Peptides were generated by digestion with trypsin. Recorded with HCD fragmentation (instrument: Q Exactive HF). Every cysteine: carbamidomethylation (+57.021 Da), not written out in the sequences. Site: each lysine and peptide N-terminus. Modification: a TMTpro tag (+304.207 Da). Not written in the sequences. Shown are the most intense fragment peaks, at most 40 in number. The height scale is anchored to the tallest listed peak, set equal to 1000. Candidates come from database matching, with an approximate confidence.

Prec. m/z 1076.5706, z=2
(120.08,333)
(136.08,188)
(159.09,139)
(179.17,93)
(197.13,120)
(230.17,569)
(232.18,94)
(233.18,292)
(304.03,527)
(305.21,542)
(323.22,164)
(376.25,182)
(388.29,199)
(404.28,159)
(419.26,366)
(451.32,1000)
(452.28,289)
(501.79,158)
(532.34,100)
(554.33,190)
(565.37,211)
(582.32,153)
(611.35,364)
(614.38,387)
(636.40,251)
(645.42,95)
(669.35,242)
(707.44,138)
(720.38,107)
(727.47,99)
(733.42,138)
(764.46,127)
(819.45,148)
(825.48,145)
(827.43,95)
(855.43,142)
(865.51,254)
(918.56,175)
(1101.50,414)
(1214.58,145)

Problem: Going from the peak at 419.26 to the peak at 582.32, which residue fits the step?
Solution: Delta = 163.06; match: tyrosine (Y) (residue mass 163.06).

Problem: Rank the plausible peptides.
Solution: NYSWMDIITICK (0.90)

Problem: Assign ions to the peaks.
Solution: 136.08 = Y immonium, 159.09 = W immonium, 305.21 = intact tag, 419.26 = b1, 451.32 = y1, 554.33 = a2, 582.32 = b2, 611.35 = y2, 669.35 = b3, 825.48 = y4, 827.43 = a4, 855.43 = b4, 1101.50 = b6, 1214.58 = b7

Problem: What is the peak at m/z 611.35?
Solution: The m/z 611.35 peak is y2, meaning the last 2 residues (CK), charge 1+.

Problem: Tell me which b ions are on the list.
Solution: b1, b2, b3, b4, b6 and b7.

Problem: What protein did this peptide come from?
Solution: Acireductone dioxygenase (Adi1, Q562C9), residues 60 to 71.

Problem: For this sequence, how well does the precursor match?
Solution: The m/z should be 1076.5750 in theory, so the error is -4.0 ppm.